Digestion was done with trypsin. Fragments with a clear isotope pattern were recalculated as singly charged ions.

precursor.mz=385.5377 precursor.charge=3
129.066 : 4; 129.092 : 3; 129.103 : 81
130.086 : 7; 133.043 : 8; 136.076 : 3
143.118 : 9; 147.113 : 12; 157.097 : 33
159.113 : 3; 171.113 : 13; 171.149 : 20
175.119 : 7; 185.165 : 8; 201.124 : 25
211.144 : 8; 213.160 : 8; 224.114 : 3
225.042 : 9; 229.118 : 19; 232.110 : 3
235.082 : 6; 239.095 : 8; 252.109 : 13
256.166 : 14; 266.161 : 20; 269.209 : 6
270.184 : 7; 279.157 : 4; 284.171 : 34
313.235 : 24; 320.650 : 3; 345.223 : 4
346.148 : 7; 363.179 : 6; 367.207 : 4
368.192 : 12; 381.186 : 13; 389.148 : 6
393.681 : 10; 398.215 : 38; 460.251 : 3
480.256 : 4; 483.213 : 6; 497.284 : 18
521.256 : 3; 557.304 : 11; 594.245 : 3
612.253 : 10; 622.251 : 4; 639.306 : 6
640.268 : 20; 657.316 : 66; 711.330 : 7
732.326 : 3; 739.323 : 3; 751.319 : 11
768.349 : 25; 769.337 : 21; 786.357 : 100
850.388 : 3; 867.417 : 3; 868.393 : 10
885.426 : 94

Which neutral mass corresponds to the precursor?
Neutral mass: 1153.591 Da; formula: (m/z − 1.00728) × 3.

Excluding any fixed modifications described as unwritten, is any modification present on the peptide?
Affirmative: carbamidomethylation on C6.

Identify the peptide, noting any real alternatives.
LGVVEC[+57.0215]VNHK
Assignment confidence: near certain, 99%

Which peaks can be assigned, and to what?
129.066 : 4 [unassigned]; 129.092 : 3 [unassigned]; 129.103 : 81 [y(1)-H2O+]
130.086 : 7 [y(1)-NH3+]; 133.043 : 8 [immonium C(cam)]; 136.076 : 3 [unassigned]
143.118 : 9 [a(2)+]; 147.113 : 12 [y(1)+]; 157.097 : 33 [int. GV]
159.113 : 3 [unassigned]; 171.113 : 13 [b(2)+]; 171.149 : 20 [unassigned]
175.119 : 7 [unassigned]; 185.165 : 8 [unassigned]; 201.124 : 25 [int. VE-CO]
211.144 : 8 [unassigned]; 213.160 : 8 [unassigned]; 224.114 : 3 [int. NH-CO]
225.042 : 9 [unassigned]; 229.118 : 19 [int. VE]; 232.110 : 3 [unassigned]
235.082 : 6 [unassigned]; 239.095 : 8 [unassigned]; 252.109 : 13 [int. NH]
256.166 : 14 [int. GVV]; 266.161 : 20 [y(2)-H2O+]; 269.209 : 6 [unassigned]
270.184 : 7 [b(3)+]; 279.157 : 4 [unassigned]; 284.171 : 34 [y(2)+]
313.235 : 24 [unassigned]; 320.650 : 3 [y(5)-NH3++]; 345.223 : 4 [unassigned]
346.148 : 7 [unassigned]; 363.179 : 6 [unassigned]; 367.207 : 4 [unassigned]
368.192 : 12 [unassigned]; 381.186 : 13 [y(3)-NH3+]; 389.148 : 6 [int. VEC[+57.0215]]
393.681 : 10 [y(6)++]; 398.215 : 38 [y(3)+]; 460.251 : 3 [unassigned]
480.256 : 4 [y(4)-NH3+]; 483.213 : 6 [unassigned]; 497.284 : 18 [y(4)+]
521.256 : 3 [y(9)++]; 557.304 : 11 [unassigned]; 594.245 : 3 [unassigned]
612.253 : 10 [unassigned]; 622.251 : 4 [unassigned]; 639.306 : 6 [unassigned]
640.268 : 20 [unassigned]; 657.316 : 66 [y(5)+]; 711.330 : 7 [unassigned]
732.326 : 3 [unassigned]; 739.323 : 3 [unassigned]; 751.319 : 11 [unassigned]
768.349 : 25 [y(6)-H2O+]; 769.337 : 21 [y(6)-NH3+]; 786.357 : 100 [y(6)+]
850.388 : 3 [unassigned]; 867.417 : 3 [y(7)-H2O+]; 868.393 : 10 [y(7)-NH3+]
885.426 : 94 [y(7)+]

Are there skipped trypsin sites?
There are none.